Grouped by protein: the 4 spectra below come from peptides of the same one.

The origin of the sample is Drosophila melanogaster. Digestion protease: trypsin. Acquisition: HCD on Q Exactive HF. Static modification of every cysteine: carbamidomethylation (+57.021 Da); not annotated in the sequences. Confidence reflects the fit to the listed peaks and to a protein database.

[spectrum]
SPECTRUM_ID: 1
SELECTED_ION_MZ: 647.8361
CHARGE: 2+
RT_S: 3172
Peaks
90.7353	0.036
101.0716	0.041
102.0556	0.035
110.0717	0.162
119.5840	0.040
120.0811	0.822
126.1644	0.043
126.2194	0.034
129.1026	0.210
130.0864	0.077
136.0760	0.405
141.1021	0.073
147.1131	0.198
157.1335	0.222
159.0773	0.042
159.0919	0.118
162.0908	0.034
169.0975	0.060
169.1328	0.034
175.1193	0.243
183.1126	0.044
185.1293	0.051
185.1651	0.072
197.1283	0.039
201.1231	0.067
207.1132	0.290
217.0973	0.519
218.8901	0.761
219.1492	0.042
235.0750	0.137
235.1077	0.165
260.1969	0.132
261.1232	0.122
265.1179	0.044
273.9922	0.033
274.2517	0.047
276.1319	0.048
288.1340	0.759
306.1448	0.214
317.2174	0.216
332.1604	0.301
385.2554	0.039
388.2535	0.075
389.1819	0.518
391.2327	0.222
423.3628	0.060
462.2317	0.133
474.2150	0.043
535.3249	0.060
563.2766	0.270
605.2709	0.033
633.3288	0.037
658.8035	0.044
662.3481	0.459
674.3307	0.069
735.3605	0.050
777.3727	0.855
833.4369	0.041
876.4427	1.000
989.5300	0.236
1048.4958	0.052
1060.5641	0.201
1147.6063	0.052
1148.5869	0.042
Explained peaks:
  876.4427 y_8
  777.3727 y_7
  120.0811 Imm-F
  288.1340 b_3-H2O
  217.0973 b_2-H2O
  662.3481 y_6
  207.1132 a_2
  563.2766 y_5
  175.1193 y_1
  989.5300 y_9
  157.1335 int AI-CO
  306.1448 b_3
  1060.5641 y_10
  235.1077 b_2
  462.2317 y_4
  201.1231 int VT
  1147.6063 y_11
  185.1293 int AI
  183.1126 int VT-H2O
  159.0773 int SA
  833.4369 b_8
  633.3288 b_6
  102.0556 Imm-E
Best hit: FSAIVDVTGTER [99%]

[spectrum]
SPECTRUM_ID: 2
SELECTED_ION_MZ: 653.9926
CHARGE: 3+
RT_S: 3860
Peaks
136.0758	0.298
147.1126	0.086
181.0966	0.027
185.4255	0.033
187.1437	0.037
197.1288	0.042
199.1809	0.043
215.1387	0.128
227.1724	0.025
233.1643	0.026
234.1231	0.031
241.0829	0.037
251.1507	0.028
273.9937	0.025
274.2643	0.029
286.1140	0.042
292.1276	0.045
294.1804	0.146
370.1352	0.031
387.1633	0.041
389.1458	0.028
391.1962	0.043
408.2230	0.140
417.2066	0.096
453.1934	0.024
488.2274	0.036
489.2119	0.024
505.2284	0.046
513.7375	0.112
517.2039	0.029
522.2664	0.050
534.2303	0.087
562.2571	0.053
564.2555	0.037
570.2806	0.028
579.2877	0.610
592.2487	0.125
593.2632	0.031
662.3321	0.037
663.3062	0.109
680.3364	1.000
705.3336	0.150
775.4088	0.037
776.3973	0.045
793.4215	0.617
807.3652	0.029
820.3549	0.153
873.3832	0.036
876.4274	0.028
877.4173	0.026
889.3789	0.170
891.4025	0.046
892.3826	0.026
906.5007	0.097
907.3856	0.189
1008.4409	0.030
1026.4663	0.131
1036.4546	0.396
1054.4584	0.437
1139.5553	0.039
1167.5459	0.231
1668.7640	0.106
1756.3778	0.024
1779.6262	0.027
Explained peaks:
  680.3364 y_6
  793.4215 y_7
  579.2877 y_5
  1054.4584 b_8
  1036.4546 b_8-H2O
  136.0758 Imm-Y
  1167.5459 b_9
  907.3856 b_7
  889.3789 b_7-H2O
  820.3549 b_6
  705.3336 b_5
  294.1804 y_2
  408.2230 y_3
  1026.4663 a_8
  215.1387 int IT
  592.2487 b_4
  663.3062 y_6-NH3
  906.5007 y_8
  147.1126 y_1
  562.2571 y_5-NH3
  522.2664 y_4
  776.3973 y_7-NH3
  292.1276 b_2
  391.1962 y_3-NH3
  197.1288 int IT-H2O
  286.1140 int GNN
  387.1633 int TGNN
  1139.5553 a_9
  187.1437 int IT-CO
  564.2555 a_4
  775.4088 y_7-H2O
  251.1507 int HL
Best hit: YQYHLDSFIITGNNFK [99%]

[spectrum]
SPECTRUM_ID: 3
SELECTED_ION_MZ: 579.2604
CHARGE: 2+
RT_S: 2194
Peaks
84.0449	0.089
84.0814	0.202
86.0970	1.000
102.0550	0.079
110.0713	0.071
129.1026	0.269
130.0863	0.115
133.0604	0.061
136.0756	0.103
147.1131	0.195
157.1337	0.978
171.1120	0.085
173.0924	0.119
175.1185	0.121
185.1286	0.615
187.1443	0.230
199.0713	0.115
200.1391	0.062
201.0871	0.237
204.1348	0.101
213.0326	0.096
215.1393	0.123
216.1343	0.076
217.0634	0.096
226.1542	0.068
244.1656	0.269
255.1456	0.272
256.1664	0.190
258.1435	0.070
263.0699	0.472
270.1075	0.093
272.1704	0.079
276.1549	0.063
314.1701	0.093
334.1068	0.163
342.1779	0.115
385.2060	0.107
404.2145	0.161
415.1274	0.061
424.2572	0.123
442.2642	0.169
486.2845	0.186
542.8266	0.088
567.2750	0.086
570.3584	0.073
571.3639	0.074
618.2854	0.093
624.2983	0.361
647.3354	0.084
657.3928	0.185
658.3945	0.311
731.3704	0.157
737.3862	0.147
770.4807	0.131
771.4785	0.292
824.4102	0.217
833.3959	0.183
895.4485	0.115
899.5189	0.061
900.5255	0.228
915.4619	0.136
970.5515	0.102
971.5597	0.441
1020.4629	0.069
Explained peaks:
  86.0970 Imm-L/I
  263.0699 b_2
  624.2983 y_6
  129.1026 y_1-H2O
  824.4102 y_8
  84.0814 Imm-K-NH3
  147.1131 y_1
  334.1068 b_3
  404.2145 y_4
  737.3862 y_7
  199.0713 b_2-CH4SO
  895.4485 y_9
  130.0863 y_1-NH3
  136.0756 Imm-Y
  270.1075 b_3-CH4SO
  84.0449 Imm-E-H2O
  567.2750 y_5
  102.0550 Imm-E
  258.1435 y_2-H2O
  276.1549 y_2
Best hit: M[+15.9949]DASLGYGAEK [99%]
Likely interfering peptide: ALAELSKPTPK (2+), giving b_2 185.1286, y_2 244.1656, b_3 256.1664, b_4 385.2060, y_4 442.2642, y_5 570.3584, y_6 657.3928, y_7 770.4807, y_8 899.5189, y_9 970.5515

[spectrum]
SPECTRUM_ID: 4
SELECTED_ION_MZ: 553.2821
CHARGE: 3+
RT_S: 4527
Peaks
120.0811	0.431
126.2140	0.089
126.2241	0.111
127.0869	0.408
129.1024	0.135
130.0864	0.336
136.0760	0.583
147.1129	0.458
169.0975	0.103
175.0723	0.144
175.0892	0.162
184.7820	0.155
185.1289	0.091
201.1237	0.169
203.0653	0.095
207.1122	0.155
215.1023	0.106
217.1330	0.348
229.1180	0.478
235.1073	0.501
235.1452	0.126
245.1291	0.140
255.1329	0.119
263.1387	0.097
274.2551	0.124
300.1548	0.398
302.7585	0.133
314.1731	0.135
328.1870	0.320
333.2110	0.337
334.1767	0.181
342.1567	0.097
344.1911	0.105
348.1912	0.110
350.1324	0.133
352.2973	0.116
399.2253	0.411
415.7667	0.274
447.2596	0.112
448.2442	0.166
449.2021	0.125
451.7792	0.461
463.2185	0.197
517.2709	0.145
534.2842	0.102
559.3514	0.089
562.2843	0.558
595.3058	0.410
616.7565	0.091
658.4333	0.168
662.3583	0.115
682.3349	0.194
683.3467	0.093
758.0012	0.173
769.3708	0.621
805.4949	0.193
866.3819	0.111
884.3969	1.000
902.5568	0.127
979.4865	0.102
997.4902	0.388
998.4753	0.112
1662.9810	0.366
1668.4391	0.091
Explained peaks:
  884.3969 y_8
  769.3708 y_7
  136.0760 Imm-Y
  562.2843 b_5
  235.1073 int AY
  229.1180 int DI
  147.1129 y_1
  120.0811 Imm-F
  399.2253 b_4
  595.3058 y_5
  300.1548 int DIA
  997.4902 y_9
  333.2110 y_3
  130.0864 y_1-NH3
  328.1870 b_3
  463.2185 int DIAY
  682.3349 y_6
  334.1767 int AYV
  201.1237 int DI-CO
  448.2442 y_4
  207.1122 int AY-CO
  175.0723 int SS
  129.1024 y_1-H2O
  350.1324 int SFD
  235.1452 int YV-CO
  449.2021 int FDSV
  447.2596 int IAYV
  866.3819 y_8-H2O
  348.1912 int IAY
  215.1023 b_2
  979.4865 y_9-H2O
  263.1387 int YV
  203.0653 int DS
  185.1289 int IA
Best hit: VDIAYVIDSSFDSVK [99%]

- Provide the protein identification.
  Apolipophorins (apolpp, Q9V496).